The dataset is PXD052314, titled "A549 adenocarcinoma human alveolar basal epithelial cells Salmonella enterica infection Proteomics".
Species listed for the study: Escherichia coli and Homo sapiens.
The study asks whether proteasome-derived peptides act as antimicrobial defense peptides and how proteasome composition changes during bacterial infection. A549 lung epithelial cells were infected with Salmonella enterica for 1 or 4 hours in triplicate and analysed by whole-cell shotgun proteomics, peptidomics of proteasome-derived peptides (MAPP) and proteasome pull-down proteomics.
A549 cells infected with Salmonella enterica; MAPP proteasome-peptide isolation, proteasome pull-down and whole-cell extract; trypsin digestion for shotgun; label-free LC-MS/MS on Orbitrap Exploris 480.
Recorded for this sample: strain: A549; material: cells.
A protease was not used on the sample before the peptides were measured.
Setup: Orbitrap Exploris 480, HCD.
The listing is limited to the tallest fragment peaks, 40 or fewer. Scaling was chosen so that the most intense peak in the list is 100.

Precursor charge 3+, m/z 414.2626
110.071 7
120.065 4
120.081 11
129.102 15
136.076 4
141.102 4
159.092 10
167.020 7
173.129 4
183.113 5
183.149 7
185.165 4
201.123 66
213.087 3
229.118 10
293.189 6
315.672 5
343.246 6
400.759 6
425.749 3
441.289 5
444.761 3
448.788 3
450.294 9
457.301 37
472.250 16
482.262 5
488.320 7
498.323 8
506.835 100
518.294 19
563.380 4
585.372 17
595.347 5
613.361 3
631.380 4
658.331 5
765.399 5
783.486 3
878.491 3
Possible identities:
- DLVLDRIRKL (confident)
Mods: none
Monoisotopic mass: 1239.7663 Da
Precursor neutral mass: 1239.766 Da
Order not shown by the fragments: R6-L10
Marked peaks: 343.246 y5^2+, 400.759 y6^2+, 457.301 y7^2+, 506.835 y8^2+, 563.380 y9^2+, 229.118 b2, 783.486 y6-NH3, 448.788 y7-NH3^2+, 498.323 y8-NH3^2+, 201.123 a2